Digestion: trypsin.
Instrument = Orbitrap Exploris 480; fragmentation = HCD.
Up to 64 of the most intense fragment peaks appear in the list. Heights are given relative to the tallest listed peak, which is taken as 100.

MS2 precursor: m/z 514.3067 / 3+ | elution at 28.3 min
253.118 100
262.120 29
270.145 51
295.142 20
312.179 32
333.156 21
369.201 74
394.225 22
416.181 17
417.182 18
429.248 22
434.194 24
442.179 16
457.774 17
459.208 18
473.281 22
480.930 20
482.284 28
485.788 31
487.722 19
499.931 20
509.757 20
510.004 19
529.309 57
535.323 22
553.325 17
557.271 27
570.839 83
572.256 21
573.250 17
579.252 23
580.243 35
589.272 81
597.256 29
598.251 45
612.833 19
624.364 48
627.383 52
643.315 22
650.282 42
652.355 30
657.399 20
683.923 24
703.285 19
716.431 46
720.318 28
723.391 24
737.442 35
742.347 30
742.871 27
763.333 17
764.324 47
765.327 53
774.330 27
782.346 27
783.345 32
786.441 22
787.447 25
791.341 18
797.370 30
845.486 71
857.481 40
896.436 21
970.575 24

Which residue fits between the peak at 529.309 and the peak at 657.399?
The spacing comes out at 128.090. That corresponds to lysine (K), residue mass 128.095.

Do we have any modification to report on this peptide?
No, there is none to report.

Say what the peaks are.
* 529.31 = y5
* 657.40 = y6 +K
* 786.44 = y7 +E
* 857.48 = y8 +A
* 429.25 = y8++
* 970.58 = y9 +L
* 485.79 = y9++
* 535.32 = y10++ +V
* 570.84 = y11++ +A
* 627.38 = y12++ +L
* 683.92 = y13++ +L
* 270.15 = b3-H2O

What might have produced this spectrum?
#1 SSLLAVLAEKPSVAR [almost certain, 99%]

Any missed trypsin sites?
No site was missed.

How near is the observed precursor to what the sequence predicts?
We calculate m/z 514.3068, so the error is -0.1 ppm.